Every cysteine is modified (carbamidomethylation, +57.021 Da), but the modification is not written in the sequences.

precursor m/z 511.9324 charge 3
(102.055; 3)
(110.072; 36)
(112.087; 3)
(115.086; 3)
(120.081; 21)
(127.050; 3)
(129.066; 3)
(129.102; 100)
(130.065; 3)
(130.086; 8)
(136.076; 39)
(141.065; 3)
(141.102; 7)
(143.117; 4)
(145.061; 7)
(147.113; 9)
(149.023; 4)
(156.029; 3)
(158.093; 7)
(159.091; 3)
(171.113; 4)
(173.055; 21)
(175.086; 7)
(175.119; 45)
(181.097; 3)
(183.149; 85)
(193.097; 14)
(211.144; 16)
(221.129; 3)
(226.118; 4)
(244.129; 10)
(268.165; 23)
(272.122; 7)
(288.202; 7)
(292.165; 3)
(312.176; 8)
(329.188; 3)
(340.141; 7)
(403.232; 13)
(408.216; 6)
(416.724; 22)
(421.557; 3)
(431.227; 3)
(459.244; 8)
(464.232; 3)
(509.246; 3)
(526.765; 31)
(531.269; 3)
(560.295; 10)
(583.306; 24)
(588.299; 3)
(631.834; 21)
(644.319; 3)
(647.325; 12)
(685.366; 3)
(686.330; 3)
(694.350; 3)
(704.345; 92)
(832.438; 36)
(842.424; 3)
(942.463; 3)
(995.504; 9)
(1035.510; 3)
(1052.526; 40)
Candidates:
* DGVPIGYKGSTFHR [99%]
Elemental formula: C69H104N20O20; Calculated mass: 1532.7736 Da; Error: +1.2 ppm; Protein's organism: Homo sapiens; Neutral mass: 1532.775 Da; Order taken from the database: D1-G2
Explained peaks: 110.072 [imm(H)] | 112.087 [imm(R-17)] | 120.081 [imm(F)] | 136.076 [imm(Y)] | 143.117 [int(IG-28)] | 145.061 [a2] | 158.093 [y1-17] | 171.113 [int(IG)] | 173.055 [b2] | 175.119 [y1] | 183.149 [int(PI-28)] | 211.144 [int(PI)] | 244.129 [a3] | 268.165 [int(PIG)] | 272.122 [b3] | 292.165 [int(YK)] | 312.176 [y2] | 408.216 [y7-17(2+)] | 416.724 [y7(2+)] | 421.557 [y11(3+)] | 431.227 [int(PIGY)] | 459.244 [y3] | 526.765 [y9(2+)] | 560.295 [y4] | 583.306 [y10(2+)] | 631.834 [y11(2+)] | 647.325 [y5] | 686.330 [y6-18] | 704.345 [y6] | 832.438 [y7] | 995.504 [y8] | 1035.510 [y9-17] | 1052.526 [y9]

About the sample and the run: In terms of species, the sample is from Homo sapiens. Sample details: material: primary fibroblasts; treatment: untreated control; extract: nuclear protein fraction; method: LC-MS/MS Q Exactive, data-dependent, label-free. Proteolysis: trypsin. MS2 fragmentation method: HCD.